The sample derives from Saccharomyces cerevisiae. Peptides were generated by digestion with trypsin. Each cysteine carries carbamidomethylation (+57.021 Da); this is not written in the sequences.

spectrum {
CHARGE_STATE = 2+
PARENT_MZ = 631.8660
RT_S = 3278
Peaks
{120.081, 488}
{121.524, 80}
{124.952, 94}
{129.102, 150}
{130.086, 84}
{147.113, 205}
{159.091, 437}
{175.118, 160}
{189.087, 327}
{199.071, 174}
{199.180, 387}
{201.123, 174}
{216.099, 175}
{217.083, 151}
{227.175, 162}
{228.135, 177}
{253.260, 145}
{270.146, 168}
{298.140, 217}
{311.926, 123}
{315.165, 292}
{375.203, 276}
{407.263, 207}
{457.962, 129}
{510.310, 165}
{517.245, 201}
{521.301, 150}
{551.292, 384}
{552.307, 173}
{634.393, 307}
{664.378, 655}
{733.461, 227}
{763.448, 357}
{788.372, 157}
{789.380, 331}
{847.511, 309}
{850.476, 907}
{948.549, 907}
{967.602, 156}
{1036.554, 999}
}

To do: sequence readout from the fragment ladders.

A precursor at m/z 631.8660 with charge 2+ means a neutral mass of 1261.717 Da.

The y-ion series, read from the C-terminus, with a start of 19.018 (water plus a proton):
y1 175.118: +156.100 = R
y(n) 551.292: +376.174 = residues not identified by this step
y(n) 664.378: +113.086 = L/I
y(n) 763.448: +99.070 = V
y(n) 850.476: +87.028 = S
y(n) 1036.554: +186.078 = W
From the final y ion to the whole peptide (MH+): 226.17 = a mass that would fit L/I + L/I

What the steps support is [226.17]WSVL[376.174]R; they leave the rest open. Read L as L or I.

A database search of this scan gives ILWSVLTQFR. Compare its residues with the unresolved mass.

- IL: calculated 226.168, observed 226.17
- TQF: calculated 376.175, observed 376.174
Its calculated mass is 1261.718 Da, and the precursor gives 1261.717.

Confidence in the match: very strong
Assignments: 120.081 (imm. F), 159.091 (imm. W), 175.118 (y1), 199.180 (a2), 227.175 (b2), 551.292 (y4), 664.378 (y5), 763.448 (y6), 850.476 (y7), 1036.554 (y8)